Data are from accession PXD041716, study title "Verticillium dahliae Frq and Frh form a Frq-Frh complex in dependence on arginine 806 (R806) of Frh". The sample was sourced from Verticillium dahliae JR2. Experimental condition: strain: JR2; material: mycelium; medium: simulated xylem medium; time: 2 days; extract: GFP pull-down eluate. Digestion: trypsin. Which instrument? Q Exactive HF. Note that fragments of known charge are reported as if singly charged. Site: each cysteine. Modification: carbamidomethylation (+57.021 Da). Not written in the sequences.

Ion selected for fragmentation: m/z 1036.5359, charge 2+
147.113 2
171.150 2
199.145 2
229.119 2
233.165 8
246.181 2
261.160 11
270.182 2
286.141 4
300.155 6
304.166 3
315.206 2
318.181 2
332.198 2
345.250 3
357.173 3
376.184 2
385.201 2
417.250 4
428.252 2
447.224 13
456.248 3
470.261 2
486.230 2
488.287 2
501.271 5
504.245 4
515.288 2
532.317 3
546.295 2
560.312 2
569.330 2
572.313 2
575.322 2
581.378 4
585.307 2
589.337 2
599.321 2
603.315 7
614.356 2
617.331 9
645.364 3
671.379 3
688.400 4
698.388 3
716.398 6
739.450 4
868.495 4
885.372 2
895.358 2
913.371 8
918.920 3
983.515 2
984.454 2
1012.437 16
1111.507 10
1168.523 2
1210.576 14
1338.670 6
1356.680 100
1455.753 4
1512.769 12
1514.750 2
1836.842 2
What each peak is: 147.113 y1 +K | 246.181 y2 +V | 345.250 y3 +V | 581.378 y5 +HV | 739.450 y7 +GT | 868.495 y8 +E | 983.515 y9 +D | 1356.680 y12 +PFE | 1455.753 y13 +V | 1512.769 y14 +G | 261.160 b2 +FL | 332.198 b3 +A | 447.224 b4 +D | 560.312 b5 +L | 617.331 b6 +G | 716.398 b7 +V | 1338.670 y12-H2O | 599.321 b6-H2O | 698.388 b7-H2O | 233.165 a2 | 532.317 a5 | 589.337 a6 | 688.400 a7 | 171.150 internal VV-CO | 199.145 internal VV | 229.119 internal DL | 270.182 internal LGV | 286.141 internal DLG | 300.155 internal LAD
Interpretation: FLADLGVPFEDEGTHVVVK (very strong)
Modifications: none; Formula: C96H146N22O29; Calculated mass: 2071.0626 Da; Intensity explained: 64%; Bonds covered: 13 of 18; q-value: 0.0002; Protein match: Thiamine thiazole synthase (thi4, U6EAH4); Residues the ladder does not order: F1-L2, P8-E10, G13-T14, H15-V16